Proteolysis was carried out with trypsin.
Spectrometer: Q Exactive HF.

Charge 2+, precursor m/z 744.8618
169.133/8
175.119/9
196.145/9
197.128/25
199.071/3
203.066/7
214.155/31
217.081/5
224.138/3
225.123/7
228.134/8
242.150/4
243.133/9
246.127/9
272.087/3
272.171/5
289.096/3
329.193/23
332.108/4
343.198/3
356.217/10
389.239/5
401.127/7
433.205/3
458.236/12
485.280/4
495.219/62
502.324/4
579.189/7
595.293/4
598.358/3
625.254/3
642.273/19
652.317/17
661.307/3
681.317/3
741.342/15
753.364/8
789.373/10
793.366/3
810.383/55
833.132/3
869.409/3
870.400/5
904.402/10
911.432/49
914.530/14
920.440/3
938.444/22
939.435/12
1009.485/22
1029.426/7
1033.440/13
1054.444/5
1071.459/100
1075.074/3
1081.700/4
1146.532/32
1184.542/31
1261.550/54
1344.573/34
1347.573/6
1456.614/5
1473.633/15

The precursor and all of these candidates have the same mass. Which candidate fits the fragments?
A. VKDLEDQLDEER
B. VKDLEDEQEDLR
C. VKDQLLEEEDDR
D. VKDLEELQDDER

Answer: A
Matching b and y ions: 9 for A, 7 for B, 4 for C and 6 for D.

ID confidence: confident
Peak assignments: 1261.55 (y10); 1146.53 (y9); 1033.44 (y8); 789.37 (y6); 904.40 (y7); 175.12 (y1); 661.31 (y5); 433.21 (y3); 343.20 (b3)
Probably mixed in: QISDSEVQC[+57.0215]IC[+57.0215]TGTGHEGPR/3 at m/z 744.33, with 242.15 (b2); 272.17 (y2); 329.19 (y3); 458.24 (y4); 595.29 (y5); 652.32 (y6); 753.36 (y7); 810.38 (y8); 911.43 (y9); 1071.46 (y10); 1184.54 (y11); 1344.57 (y12)